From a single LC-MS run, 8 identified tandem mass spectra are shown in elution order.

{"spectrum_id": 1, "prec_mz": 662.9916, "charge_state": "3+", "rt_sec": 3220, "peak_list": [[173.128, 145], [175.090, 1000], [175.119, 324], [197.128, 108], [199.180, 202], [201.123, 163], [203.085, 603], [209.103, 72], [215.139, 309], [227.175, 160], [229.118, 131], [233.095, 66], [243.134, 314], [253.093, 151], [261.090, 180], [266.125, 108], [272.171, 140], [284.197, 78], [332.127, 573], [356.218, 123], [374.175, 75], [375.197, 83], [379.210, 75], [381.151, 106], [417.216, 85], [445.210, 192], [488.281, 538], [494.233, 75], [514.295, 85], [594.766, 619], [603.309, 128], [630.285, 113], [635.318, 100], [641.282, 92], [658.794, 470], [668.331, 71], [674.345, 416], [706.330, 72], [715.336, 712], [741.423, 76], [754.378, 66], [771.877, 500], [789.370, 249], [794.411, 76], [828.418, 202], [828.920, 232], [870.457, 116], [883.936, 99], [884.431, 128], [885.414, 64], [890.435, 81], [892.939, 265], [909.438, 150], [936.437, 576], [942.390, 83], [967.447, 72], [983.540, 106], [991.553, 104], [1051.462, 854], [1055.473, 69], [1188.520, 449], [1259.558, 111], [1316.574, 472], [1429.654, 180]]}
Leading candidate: AMEIILGAHDFDADLAER
Estimated confidence: 99%
Next best: none in contention
Mass error: +0.7 ppm; Backbone bonds with an ion: 15 of 17; Order not shown by the fragments: A1-M2, A16-E17
Peak identities: [(175.09, "a2+"), (175.12, "y1+"), (199.18, "int. II-CO"), (201.12, "int. DL-CO"), (203.09, "b2+"), (209.10, "int. AH"), (215.14, "int. EI-CO"), (227.18, "int. II"), (229.12, "int. DL"), (233.10, "int. ME-CO"), (243.13, "int. EI"), (253.09, "int. HD"), (261.09, "int. ME"), (266.13, "int. GAH"), (284.20, "int. ILG"), (332.13, "b3+"), (356.22, "int. EII"), (374.18, "int. MEI"), (375.20, "y3+"), (379.21, "int. LGAH"), (381.15, "int. GAHD"), (417.22, "a4+"), (445.21, "b4+"), (488.28, "y4+"), (594.77, "y10++"), (603.31, "y5+"), (630.29, "y11++"), (658.79, "y12++"), (674.35, "y6+"), (706.33, "y13-H2O++"), (715.34, "y13++"), (771.88, "y14++"), (789.37, "y7+"), (828.42, "y15++"), (828.92, "y15++ iso1"), (883.94, "y16-H2O++"), (884.43, "y16-NH3++"), (892.94, "y16++"), (936.44, "y8+"), (1051.46, "y9+"), (1188.52, "y10+"), (1259.56, "y11+"), (1316.57, "y12+"), (1429.65, "y13+")]

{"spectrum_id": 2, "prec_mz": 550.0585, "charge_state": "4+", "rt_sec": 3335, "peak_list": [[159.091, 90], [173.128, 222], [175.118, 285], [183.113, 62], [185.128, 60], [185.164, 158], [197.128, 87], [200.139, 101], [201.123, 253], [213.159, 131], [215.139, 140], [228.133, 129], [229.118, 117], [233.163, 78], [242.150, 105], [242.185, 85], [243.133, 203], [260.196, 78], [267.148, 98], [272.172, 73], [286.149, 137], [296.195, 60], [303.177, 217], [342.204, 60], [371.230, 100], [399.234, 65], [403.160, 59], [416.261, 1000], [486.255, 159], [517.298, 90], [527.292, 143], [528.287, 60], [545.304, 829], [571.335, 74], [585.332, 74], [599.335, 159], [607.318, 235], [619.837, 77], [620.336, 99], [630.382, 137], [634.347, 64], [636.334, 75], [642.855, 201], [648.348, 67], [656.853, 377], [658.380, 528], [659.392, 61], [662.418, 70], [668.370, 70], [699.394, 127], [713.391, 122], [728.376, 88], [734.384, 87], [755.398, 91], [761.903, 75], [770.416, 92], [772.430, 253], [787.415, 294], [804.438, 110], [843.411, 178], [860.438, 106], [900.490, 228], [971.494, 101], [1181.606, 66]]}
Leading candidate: KIEDLEDKIEVLNLELQR
Estimated confidence: 99%
Next best: none in contention
Mass error: +2.2 ppm; Backbone bonds with an ion: 15 of 17; Order not shown by the fragments: K1-I2, I9-E10
Peak identities: [(175.12, "y1+"), (185.16, "int. VL-CO"), (200.14, "int. LN-CO"), (201.12, "int. DL-CO"), (213.16, "int. VL"), (215.14, "int. IE-CO"), (228.13, "int. LN"), (229.12, "int. DL"), (242.15, "int. LQ"), (242.19, "b2+"), (243.13, "int. IE"), (286.15, "y2-NH3+"), (303.18, "y2+"), (342.20, "int. IEV"), (371.23, "b3+"), (399.23, "y3-NH3+"), (416.26, "y3+"), (486.26, "b4+"), (527.29, "y4-H2O+"), (545.30, "y4+"), (599.34, "b5+"), (607.32, "b10++"), (648.35, "b11-NH3++"), (656.85, "b11++"), (658.38, "y5+"), (713.39, "b12++"), (728.38, "b6+"), (755.40, "y6-NH3+"), (761.90, "b13-NH3++"), (770.42, "b13++"), (772.43, "y6+"), (843.41, "b7+"), (971.49, "b8+")]

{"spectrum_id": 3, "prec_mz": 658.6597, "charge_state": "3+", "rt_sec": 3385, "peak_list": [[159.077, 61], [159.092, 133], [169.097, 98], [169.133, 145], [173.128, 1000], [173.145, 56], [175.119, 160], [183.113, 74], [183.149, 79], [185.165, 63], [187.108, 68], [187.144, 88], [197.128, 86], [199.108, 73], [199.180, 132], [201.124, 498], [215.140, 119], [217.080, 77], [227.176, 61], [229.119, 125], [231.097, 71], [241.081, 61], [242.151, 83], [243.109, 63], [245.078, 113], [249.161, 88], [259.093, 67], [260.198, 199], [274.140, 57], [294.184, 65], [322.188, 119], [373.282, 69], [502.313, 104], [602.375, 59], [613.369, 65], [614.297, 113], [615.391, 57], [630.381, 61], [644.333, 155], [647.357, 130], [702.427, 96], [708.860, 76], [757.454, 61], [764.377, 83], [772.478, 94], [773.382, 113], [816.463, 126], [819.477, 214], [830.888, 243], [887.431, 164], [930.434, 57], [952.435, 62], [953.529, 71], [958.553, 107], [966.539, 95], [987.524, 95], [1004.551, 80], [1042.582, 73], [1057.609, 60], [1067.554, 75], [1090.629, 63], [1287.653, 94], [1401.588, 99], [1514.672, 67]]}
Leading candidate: SLLDEEGYNHWQELLK
Estimated confidence: 99%
Next best: none in contention
Mass error: +2.1 ppm; Backbone bonds with an ion: 11 of 15; Order not shown by the fragments: S1-L2, G7-Y8, Q12-E13, L15-K16
Peak identities: [(159.09, "immonium W"), (173.13, "a2+"), (183.11, "b2-H2O+"), (187.14, "y3++"), (199.18, "int. LL-CO"), (201.12, "b2+"), (227.18, "int. LL"), (229.12, "int. LD"), (231.10, "int. EE-CO"), (241.08, "int. EE-H2O"), (245.08, "int. DE"), (259.09, "int. EE"), (260.20, "y2+"), (373.28, "y3+"), (630.38, "y5+"), (644.33, "y10++"), (708.86, "y11++"), (764.38, "y12-H2O++"), (773.38, "y12++"), (816.46, "y6+"), (830.89, "y13++"), (887.43, "y14++"), (953.53, "y7+"), (1067.55, "y8+"), (1287.65, "y10+")]

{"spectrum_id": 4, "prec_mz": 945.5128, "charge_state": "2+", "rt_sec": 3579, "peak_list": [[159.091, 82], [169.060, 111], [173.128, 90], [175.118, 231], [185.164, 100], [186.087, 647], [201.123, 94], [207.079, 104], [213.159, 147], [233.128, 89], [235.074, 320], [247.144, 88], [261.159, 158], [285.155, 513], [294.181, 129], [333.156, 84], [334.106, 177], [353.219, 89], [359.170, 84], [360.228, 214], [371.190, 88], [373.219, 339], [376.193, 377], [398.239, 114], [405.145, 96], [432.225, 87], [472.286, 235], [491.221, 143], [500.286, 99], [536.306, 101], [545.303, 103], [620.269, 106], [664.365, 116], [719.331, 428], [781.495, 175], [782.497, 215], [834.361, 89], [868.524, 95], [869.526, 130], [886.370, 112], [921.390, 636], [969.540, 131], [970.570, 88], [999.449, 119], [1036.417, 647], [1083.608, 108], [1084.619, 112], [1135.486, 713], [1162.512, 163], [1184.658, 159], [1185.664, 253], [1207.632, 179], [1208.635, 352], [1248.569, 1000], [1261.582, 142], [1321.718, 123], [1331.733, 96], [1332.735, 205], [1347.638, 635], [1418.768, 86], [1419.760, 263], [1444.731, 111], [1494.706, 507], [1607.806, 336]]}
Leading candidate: GLIGMSFTNTSPLVVPTR
Estimated confidence: 90%
Next best: none in contention
Mass error: +1.6 ppm; Backbone bonds with an ion: 9 of 17; Order not shown by the fragments: G1-M5, N9-T10, P12-V14, P16-T17
Peak identities: [(175.12, "y1+"), (373.22, "y3+"), (472.29, "y4+"), (781.50, "y7+"), (868.52, "y8+"), (1083.61, "y10+"), (1084.62, "y10+ iso1"), (1184.66, "y11+"), (1331.73, "y12+"), (1418.77, "y13+")]

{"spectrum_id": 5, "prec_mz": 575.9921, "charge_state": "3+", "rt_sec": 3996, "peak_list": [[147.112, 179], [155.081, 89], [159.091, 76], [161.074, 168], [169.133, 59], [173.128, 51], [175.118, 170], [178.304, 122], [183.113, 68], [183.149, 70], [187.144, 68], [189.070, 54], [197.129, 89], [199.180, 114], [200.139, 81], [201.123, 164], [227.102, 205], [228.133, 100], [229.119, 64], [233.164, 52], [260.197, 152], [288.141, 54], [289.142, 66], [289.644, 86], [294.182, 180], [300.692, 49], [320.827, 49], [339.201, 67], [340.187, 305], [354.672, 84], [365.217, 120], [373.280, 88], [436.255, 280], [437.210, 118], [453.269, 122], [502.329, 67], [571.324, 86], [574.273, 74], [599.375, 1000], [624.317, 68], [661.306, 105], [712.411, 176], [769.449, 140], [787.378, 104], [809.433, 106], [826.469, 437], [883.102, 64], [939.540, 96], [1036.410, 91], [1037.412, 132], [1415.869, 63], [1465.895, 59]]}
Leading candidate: GMPPVAAYLNIPEIIK
Estimated confidence: 99%
Next best: none in contention
Mass error: +0.6 ppm; Backbone bonds with an ion: 7 of 15; Order not shown by the fragments: G1-M2, P3-A7, L9-I11, P12-E13
Peak identities: [(147.11, "y1+"), (161.07, "a2+"), (169.13, "int. PV-CO"), (187.14, "y3++"), (189.07, "b2+"), (197.13, "int. PV"), (200.14, "int. LN-CO"), (227.10, "int. PE"), (228.13, "int. LN"), (260.20, "y2+"), (294.18, "int. PPV"), (339.20, "int. PVAA"), (340.19, "int. IPE"), (365.22, "int. PPVA"), (373.28, "y3+"), (436.26, "int. PPVAA"), (453.27, "int. IPEI"), (599.38, "y5+"), (624.32, "b7+"), (712.41, "y13-NH3++"), (769.45, "y14++"), (787.38, "b8+")]

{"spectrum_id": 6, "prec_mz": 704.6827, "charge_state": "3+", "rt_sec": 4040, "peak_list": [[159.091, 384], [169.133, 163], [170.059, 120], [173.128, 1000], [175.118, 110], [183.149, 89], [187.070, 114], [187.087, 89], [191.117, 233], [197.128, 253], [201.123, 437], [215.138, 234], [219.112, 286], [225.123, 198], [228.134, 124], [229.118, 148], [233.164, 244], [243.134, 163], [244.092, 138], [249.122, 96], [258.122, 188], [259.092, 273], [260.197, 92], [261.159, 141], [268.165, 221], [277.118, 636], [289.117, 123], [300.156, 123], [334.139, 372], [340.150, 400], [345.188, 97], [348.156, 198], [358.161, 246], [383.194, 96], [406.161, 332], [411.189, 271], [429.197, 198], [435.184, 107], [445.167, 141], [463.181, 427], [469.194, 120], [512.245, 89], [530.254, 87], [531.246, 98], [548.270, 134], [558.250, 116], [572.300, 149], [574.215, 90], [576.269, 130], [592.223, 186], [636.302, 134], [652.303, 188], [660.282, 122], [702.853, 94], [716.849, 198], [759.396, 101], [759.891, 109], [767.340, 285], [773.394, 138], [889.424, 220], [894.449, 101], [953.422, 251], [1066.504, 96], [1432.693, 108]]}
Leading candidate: FLLAVQDQMLWMNDM[+15.9949]LK
Estimated confidence: 90%
Next best: none in contention
Mass error: +0.4 ppm; Backbone bonds with an ion: 6 of 16; Order not shown by the fragments: F1-L2, L3-M9, N13-M15, L16-K17
Peak identities: [(159.09, "immonium W"), (233.16, "a2+"), (260.20, "y2+"), (261.16, "b2+"), (572.30, "y5-CH4SO+"), (636.30, "y5+"), (767.34, "y6+"), (889.42, "y7-CH4SO+"), (953.42, "y7+"), (1066.50, "y8+")]

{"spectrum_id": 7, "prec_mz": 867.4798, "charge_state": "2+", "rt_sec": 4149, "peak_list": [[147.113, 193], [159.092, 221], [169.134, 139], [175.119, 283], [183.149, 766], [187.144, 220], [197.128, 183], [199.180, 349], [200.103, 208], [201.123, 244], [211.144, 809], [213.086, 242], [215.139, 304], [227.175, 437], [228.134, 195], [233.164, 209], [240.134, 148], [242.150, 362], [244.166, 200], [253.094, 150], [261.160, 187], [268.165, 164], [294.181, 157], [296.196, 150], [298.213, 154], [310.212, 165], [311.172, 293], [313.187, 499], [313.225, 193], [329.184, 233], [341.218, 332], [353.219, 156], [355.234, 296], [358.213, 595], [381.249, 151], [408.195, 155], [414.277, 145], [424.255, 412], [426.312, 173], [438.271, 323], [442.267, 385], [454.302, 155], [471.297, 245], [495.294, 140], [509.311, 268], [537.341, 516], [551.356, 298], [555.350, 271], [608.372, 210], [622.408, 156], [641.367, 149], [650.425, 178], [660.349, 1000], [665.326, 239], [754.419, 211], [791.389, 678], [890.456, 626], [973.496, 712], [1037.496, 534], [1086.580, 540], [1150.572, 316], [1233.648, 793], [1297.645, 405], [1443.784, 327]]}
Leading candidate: ILPIFIM[+15.9949]VMPGMISR
Estimated confidence: 99%
Next best: none in contention
Mass error: +0.5 ppm; Backbone bonds with an ion: 8 of 14; Order not shown by the fragments: P3-I4, P10-S14
Peak identities: [(175.12, "y1+"), (199.18, "a2+"), (227.18, "b2+"), (358.21, "int. PIF"), (408.20, "int. FIM[+15.9949]"), (471.30, "int. LPIF"), (660.35, "y6+"), (791.39, "y7+"), (890.46, "y8+"), (973.50, "y9-CH4SO+"), (1037.50, "y9+"), (1086.58, "y10-CH4SO+"), (1150.57, "y10+"), (1233.65, "y11-CH4SO+"), (1297.65, "y11+"), (1443.78, "y13-CH4SO+")]

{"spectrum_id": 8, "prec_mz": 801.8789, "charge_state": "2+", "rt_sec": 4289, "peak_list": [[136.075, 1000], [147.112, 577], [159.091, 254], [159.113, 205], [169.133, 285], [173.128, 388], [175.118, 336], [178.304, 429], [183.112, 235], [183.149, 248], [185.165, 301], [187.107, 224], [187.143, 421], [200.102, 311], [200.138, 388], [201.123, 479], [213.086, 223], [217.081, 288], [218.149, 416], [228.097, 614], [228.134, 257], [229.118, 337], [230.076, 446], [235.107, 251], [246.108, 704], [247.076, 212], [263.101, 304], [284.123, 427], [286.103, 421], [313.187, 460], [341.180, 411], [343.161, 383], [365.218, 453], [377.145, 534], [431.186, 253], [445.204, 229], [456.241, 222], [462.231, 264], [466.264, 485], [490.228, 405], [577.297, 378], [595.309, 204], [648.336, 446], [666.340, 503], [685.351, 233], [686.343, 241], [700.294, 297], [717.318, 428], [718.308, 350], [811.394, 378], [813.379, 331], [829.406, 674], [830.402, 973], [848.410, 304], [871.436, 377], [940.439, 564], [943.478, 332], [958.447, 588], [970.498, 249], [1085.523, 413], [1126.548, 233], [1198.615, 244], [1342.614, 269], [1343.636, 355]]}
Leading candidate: MDGTLDVWDYLFK
Estimated confidence: 90%
Next best: none in contention
Mass error: -0.2 ppm; Backbone bonds with an ion: 7 of 12; Order not shown by the fragments: M1-D2, G3-T4, D9-F12
Peak identities: [(136.08, "immonium Y"), (147.11, "y1+"), (159.09, "immonium W"), (247.08, "b2+"), (685.35, "y5+"), (871.44, "y6+"), (970.50, "y7+"), (1085.52, "y8+"), (1198.62, "y9+")]

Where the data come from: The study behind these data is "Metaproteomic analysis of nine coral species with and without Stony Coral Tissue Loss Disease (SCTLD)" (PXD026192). Recorded for this sample: organism: Dichocoenia stokesii; material: coral nubbin (tissue with skeleton). The protein sample was treated with trypsin for digestion. Instrument: Orbitrap Fusion Lumos.